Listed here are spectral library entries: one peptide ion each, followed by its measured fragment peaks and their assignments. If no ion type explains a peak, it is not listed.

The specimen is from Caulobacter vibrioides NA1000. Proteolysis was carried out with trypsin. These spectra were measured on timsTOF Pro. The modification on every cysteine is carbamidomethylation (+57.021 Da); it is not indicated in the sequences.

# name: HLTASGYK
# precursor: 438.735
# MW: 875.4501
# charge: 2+
m/z           intensidad    asignación
223.154       28            a2
251.148       42            b2
310.175       21            y2
317.144       6             int. TASG
349.185       4             y3-H2O
352.199       12            b3
367.196       19            y3
405.225       6             b4-H2O
423.235       8             b4
429.726       6             parent-H2O^2
436.217       4             y4-H2O
454.227       41            y4
492.257       13            b5-H2O
507.257       3             y5-H2O
510.264       7             b5
525.266       30            y5
539.293       9             a6
549.278       29            b6-H2O
567.288       43            b6
608.299       13            y6-H2O
626.313       100           y6
702.355       14            a7
712.341       4             b7-H2O
721.388       11            y7-H2O
730.351       15            b7
739.397       61            y7
876.459       58            parent
//
How sure: 99%